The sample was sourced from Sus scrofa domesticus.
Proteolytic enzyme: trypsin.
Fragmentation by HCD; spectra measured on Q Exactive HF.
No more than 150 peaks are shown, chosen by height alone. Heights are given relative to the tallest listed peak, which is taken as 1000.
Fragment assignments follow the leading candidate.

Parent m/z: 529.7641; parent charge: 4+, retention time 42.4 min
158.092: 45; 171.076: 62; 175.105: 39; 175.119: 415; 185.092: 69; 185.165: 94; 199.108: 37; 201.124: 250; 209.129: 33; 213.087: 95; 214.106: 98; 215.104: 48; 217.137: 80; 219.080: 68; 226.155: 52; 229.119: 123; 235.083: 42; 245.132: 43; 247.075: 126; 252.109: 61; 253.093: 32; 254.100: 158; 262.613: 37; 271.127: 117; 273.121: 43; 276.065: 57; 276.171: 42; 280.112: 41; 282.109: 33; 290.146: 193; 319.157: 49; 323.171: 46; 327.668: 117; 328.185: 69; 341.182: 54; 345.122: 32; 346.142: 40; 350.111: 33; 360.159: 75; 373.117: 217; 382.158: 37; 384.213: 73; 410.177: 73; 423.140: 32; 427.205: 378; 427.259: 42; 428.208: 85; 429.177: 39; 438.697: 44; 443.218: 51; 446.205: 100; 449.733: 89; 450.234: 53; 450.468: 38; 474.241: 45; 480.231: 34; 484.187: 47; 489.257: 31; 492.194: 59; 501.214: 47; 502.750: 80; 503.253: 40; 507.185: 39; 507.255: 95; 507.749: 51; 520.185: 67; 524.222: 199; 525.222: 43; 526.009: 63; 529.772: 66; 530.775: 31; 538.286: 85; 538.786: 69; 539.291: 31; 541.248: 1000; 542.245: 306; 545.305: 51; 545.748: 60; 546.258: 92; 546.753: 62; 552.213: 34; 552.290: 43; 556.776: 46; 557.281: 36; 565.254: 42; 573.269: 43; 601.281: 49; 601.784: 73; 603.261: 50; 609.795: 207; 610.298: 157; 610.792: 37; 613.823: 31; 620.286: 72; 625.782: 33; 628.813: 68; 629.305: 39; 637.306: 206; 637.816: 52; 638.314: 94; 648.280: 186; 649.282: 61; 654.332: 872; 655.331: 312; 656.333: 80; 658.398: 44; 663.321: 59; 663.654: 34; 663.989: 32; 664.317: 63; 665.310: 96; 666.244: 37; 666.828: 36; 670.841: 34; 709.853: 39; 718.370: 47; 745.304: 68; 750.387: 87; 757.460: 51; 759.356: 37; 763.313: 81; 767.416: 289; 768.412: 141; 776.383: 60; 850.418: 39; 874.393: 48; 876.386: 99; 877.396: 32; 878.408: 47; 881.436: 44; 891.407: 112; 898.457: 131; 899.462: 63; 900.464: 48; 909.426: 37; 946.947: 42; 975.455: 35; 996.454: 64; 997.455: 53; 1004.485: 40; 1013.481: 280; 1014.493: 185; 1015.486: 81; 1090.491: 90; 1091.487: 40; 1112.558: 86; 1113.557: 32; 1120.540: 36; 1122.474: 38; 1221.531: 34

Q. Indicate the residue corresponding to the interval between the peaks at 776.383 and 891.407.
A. The spacing comes out at 115.024. That corresponds to aspartate (D), residue mass 115.027.

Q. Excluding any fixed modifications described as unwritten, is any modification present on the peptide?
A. Yes, record carbamidomethylation on C4.

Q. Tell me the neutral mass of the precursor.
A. With 1.00728 as the proton mass, (m/z − 1.00728) × 4 = 2115.027 Da.

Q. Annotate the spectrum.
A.
175.119 y1 +R
290.146 y2 +D
427.205 y3 +H
214.106 y3++
541.248 y4 +N
271.127 y4++
654.332 y5 +L
327.668 y5++
767.416 y6 +L
384.213 y6++
898.457 y7 +M
449.733 y7++
1013.481 y8 +D
1112.558 y9 +V
556.776 y9++
670.841 y11++ +DL
663.321 y16+++
226.155 b2 +KP
341.182 b3 +D
501.214 b4 +C[Carbamidomethyl]
648.280 b5 +F
776.383 b6 +K
891.407 b7 +D
446.205 b7++
1004.485 b8 +L
502.750 b8++
552.290 b9++ +V
609.795 b10++ +D
158.092 y1-NH3
273.121 y2-NH3
410.177 y3-NH3
524.222 y4-NH3
262.613 y4-NH3++
637.306 y5-NH3
319.157 y5-NH3++
750.387 y6-NH3
881.436 y7-NH3
996.454 y8-NH3
209.129 b2-NH3
323.171 b3-H2O
484.187 b4-NH3
759.356 b6-NH3
601.281 b10-NH3++
620.286 a5
185.092 int. PD-CO
201.124 int. DL-CO
213.087 int. PD
215.104 int. VD
217.137 int. ML-CO
219.080 int. DM-CO
229.119 int. DL
245.132 int. ML
247.075 int. DM
252.109 int. NH
253.093 int. HD
276.065 int. DC[Carbamidomethyl]
276.171 int. FK
328.185 int. DLV
346.142 int. VDM
360.159 int. DML
373.117 int. PDC[Carbamidomethyl]
520.185 int. PDC[Carbamidomethyl]F
763.313 int. PDC[Carbamidomethyl]FKD
428.208 y3 M+1
450.234 y7++ M+1
503.253 b8++ M+1
525.222 y4-NH3 M+1
557.281 y9++ M+1
610.298 b10++ M+1
638.314 y5-NH3 M+1
649.282 b5 M+1
655.331 y5 M+1
656.333 y5 M+2
663.654 y16+++ M+1
663.989 y16+++ M+2
664.317 y16+++ M+3
899.462 y7 M+1
900.464 y7 M+2
997.455 y8-NH3 M+1
1014.493 y8 M+1
1113.557 y9 M+1

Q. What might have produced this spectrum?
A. KPDC[Carbamidomethyl]FKDLVDMLLNHDR - 0.99

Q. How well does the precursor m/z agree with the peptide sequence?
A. The theoretical value, m/z 529.7633, yields a relative error of +1.5 ppm.